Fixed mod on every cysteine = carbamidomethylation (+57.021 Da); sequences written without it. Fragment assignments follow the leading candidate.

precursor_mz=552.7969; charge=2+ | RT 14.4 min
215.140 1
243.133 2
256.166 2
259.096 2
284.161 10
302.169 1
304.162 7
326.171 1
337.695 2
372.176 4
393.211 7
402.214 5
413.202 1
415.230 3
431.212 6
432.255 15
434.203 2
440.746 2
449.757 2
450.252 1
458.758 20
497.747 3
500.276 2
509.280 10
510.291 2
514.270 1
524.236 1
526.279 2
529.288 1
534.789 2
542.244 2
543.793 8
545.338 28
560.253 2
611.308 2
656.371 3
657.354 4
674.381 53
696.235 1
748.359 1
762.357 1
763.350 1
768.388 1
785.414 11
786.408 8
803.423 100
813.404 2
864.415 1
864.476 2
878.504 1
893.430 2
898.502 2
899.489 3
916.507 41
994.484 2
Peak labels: y6 at 803.423 | y5 at 674.381 | y7 at 916.507 | y4 at 545.338 | y7++ at 458.758 | y3 at 432.255 | y6-H2O at 785.414 | b3-H2O at 284.161 | y8++ at 509.280 | prec-H2O++ at 543.793 | y2 at 304.162 | y6-H2O++ at 393.211 | b4 at 431.212 | y6++ at 402.214 | int IEE at 372.176 | y5-NH3 at 657.354 | y7-NH3 at 899.489 | y5-H2O at 656.371 | y3-NH3 at 415.230 | y8-H2O++ at 500.276 | y5++ at 337.695 | b5 at 560.253 | int IE at 243.133 | y7-H2O at 898.502 | b5-H2O at 542.244 | b3 at 302.169 | int TI at 215.140 | b4-H2O at 413.202
Top candidate: STIEEIKER
Confidence: confident, 99%
Mods: none
Molecular formula: C46H81N13O18
Monoisotopic mass: 1103.5823 Da
Precursor mass error: -2.7 ppm
Matched intensity: 88%
Bond coverage: 7 of 8
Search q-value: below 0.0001
Source protein: Type 11 methyltransferase (NU08_0492, A0A444W5A0)
Position in protein: 4-12
Neutral mass: 1103.579 Da
Stretches of unproven order: E8-R9

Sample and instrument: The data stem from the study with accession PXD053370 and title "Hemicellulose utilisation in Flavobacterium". Sample organism: Flavobacterium sp. F52. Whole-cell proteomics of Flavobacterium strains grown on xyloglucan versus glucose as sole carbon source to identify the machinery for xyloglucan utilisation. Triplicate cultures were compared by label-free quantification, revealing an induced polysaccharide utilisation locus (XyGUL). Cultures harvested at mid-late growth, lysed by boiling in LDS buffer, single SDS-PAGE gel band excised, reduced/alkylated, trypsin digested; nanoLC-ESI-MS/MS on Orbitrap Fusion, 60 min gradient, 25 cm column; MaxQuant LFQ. For digestion, trypsin was used. Mass spectrometer used: Orbitrap Fusion.